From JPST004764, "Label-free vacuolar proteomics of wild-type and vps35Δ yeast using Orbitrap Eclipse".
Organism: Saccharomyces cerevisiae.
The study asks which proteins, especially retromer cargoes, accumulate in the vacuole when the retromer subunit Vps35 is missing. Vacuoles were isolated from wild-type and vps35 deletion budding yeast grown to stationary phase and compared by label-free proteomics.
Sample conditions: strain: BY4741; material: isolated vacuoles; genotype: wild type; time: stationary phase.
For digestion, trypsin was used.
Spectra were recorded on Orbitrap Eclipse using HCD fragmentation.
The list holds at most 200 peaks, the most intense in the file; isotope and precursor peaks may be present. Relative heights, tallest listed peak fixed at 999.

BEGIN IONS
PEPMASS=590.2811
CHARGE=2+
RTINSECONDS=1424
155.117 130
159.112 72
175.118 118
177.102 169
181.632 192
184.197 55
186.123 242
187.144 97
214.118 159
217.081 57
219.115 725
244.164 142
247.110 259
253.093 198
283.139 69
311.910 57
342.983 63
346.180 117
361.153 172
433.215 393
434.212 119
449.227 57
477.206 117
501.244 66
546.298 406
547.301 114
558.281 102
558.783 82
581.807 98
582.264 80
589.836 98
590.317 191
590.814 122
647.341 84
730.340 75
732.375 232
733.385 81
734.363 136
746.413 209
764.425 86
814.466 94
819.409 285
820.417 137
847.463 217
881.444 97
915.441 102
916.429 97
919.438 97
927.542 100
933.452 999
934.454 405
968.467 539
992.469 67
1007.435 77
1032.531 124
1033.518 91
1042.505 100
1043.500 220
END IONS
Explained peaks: y1 175.118; y3 346.180; y4 433.215; y5 546.298; y6 732.375; y7 819.409; y8 933.452; b2 247.110; b3 361.153; y8-H2O 915.441; y8-NH3 916.429; a2 219.115; parent-CH4SO++ 558.281; internal VN-CO 186.123; internal VN 214.118; internal NSWI 501.244; y5 13C 547.301; parent-CH4SO++ 13C 558.783; y6 13C 733.385; y7 13C 820.417; y8 13C 934.454
Proposed peptides:
1. M[Oxidation]VNSWISGNR | very strong, 99%
Mods: oxidation on M1; Molecular formula: C49H78N16O16S; Theoretical neutral mass: 1178.5502 Da; Share of listed intensity explained: 54%; Taxon: Saccharomyces cerevisiae; Observed mass: 1178.548 Da; Order not fixed by the main ion series: M1-V2, G8-N9